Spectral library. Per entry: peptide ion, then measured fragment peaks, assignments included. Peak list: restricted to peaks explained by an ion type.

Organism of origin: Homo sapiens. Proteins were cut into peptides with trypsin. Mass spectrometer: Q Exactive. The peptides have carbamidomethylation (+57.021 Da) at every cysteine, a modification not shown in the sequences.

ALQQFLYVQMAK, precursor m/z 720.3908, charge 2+
101.071 100 immonium Q
104.053 18 immonium M
120.081 56 immonium F
129.102 73 y1-H2O
136.076 46 immonium Y
147.113 30 y1
157.134 63 a2
185.128 50 b2
228.134 11 int. VQ
242.150 15 int. LQ
313.187 15 b3
349.191 26 y3
477.247 35 y4
576.315 34 y5
739.377 42 y6
852.460 39 y7
999.521 48 y8
1127.590 13 y9
Match probability: 99%

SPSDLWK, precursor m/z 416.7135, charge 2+
129.102 46 y1-H2O
130.086 22 y1-NH3
147.113 43 y1
157.097 69 a2
159.092 45 immonium W
185.092 30 b2
300.120 24 int. PSD
316.152 12 int. SDL
333.191 30 y2
373.197 100 y6++
413.203 17 int. PSDL
446.276 18 y3
561.303 14 y4
648.335 80 y5
Match probability: 99%

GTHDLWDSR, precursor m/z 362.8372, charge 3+
110.072 34 immonium H
158.092 11 y1-NH3
159.092 69 immonium W
175.119 33 y1
262.151 100 y2
273.619 11 y4-NH3++
377.178 81 y3
411.162 34 b4
496.252 9 a5
524.247 12 b5
563.257 8 y4
Match probability: 99%

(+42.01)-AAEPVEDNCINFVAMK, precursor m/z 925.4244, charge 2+
102.056 25 immonium E
129.102 17 y1-H2O
147.113 48 y1
169.133 81 int. PV-CO
185.092 100 b2
197.128 79 int. PV
201.087 66 int. AE
278.153 26 y2
314.135 49 b3
326.171 24 int. EPV
349.190 61 y3
411.194 15 b4
441.195 43 int. PVED
448.257 21 y4
709.366 45 y6
768.869 19 y13++
822.449 19 y7
Match probability: 99%